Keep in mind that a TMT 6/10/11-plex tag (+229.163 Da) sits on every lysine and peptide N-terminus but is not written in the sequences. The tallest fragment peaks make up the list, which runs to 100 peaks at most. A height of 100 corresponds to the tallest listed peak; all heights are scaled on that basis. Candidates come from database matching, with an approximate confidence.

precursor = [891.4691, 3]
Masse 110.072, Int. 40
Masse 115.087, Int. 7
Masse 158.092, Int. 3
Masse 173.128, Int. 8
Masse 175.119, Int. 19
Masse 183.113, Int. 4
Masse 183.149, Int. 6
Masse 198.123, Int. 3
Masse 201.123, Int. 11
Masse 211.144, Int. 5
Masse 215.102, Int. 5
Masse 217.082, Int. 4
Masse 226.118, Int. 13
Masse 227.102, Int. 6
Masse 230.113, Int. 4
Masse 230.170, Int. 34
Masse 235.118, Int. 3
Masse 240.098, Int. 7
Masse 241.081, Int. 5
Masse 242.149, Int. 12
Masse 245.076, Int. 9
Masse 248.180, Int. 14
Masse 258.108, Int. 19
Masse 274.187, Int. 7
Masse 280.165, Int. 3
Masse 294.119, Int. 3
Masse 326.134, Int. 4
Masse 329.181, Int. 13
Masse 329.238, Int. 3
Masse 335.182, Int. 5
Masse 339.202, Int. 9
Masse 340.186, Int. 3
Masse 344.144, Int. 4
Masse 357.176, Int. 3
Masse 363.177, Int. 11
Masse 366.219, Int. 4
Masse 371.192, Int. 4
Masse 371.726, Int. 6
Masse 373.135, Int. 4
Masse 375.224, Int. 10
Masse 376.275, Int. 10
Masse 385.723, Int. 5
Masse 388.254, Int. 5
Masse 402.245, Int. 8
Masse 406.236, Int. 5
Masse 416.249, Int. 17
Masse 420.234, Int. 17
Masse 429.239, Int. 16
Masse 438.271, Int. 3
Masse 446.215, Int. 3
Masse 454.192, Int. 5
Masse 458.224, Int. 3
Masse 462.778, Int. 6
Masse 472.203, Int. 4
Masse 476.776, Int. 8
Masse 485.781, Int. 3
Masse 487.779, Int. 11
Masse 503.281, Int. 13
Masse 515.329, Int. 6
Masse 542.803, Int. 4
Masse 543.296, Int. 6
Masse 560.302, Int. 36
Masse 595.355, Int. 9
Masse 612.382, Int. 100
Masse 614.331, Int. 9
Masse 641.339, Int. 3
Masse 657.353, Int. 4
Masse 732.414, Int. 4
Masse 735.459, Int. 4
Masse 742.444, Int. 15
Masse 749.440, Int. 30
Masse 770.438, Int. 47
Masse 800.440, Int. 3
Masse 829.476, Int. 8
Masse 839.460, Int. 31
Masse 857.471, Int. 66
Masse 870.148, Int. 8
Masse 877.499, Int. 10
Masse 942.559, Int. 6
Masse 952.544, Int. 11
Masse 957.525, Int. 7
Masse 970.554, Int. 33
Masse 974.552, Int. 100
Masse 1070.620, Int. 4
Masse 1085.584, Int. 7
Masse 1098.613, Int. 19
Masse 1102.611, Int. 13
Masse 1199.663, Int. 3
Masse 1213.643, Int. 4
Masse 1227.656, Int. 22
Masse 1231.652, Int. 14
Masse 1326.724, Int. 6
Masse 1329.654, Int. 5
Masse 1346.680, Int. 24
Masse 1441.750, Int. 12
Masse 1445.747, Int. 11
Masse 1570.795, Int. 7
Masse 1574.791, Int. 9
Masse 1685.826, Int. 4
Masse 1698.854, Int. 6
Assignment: WSGPLSLQEVDEQPQHPLQVR
Estimated confidence: 0.99
Modified residues: only the fixed ones
Molecular formula: C116[13C]4H187N32[15N]O36
Precursor mass error: -2.5 ppm
Bonds covered: 20 of 20
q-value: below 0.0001
Source protein: Phosphatidylethanolamine-binding protein 1 (PEBP1, A0A9L0SYJ1)
Protein's organism: Equus caballus
Residues whose order the peaks leave open: none
Annotation: 110.072 -> imm. H | 158.092 -> y1-17 | 173.128 -> internal LS-28 | 175.119 -> y1 | 183.113 -> internal LS-18 | 183.149 -> internal PL-28 | 198.123 -> internal QP-28 | 201.123 -> internal LS | 211.144 -> internal PL | 215.102 -> internal VD | 217.082 -> internal DE-28 | 226.118 -> internal QP | 230.113 -> internal QE-28 | 230.170 -> whole tag | 235.118 -> internal HP | 240.098 -> internal QE-18 | 242.149 -> internal LQ | 245.076 -> internal DE | 258.108 -> internal QE | 274.187 -> y2 | 326.134 -> internal EVD-18 | 329.181 -> internal SLQ | 339.202 -> internal PLQ | 344.144 -> internal EVD | 357.176 -> internal QEV | 363.177 -> internal PQH | 371.192 -> internal LQE | 373.135 -> internal DEQ | 375.224 -> y6^2 | 388.254 -> a1 | 402.245 -> y3 | 416.249 -> b1 | 438.271 -> internal PLQV | 458.224 -> internal SLQE | 472.203 -> internal QEVD | 487.779 -> y8^2 | 503.281 -> b2 | 515.329 -> y4 | 543.296 -> y9-17^2 | 560.302 -> b3 | 595.355 -> y5-17 | 612.382 -> y5 | 657.353 -> b4 | 732.414 -> y6-17 | 742.444 -> a5 | 749.440 -> y6 | 770.438 -> b5 | 829.476 -> a6 | 839.460 -> b6-18 | 857.471 -> b6 | 877.499 -> y7 | 942.559 -> a7 | 952.544 -> b7-18 | 957.525 -> y8-17 | 970.554 -> b7 | 974.552 -> y8 | 1070.620 -> a8 | 1098.613 -> b8 | 1102.611 -> y9 | 1199.663 -> a9 | 1213.643 -> y10-18 | 1227.656 -> b9 | 1231.652 -> y10 | 1326.724 -> b10 | 1329.654 -> y11-17 | 1346.680 -> y11 | 1441.750 -> b11 | 1445.747 -> y12 | 1570.795 -> b12 | 1574.791 -> y13 | 1685.826 -> y14-17 | 1698.854 -> b13

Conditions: Derived from Equus caballus. Recorded for this sample: strain: Warmblood; material: gluteus medius muscle; mixed groups: myofibrillar myopathy and control horses in one TMT10 set; extract: RIPA buffer protein extract, tryptic peptides. The sample was digested using trypsin. Acquisition instrument: Q Exactive HF.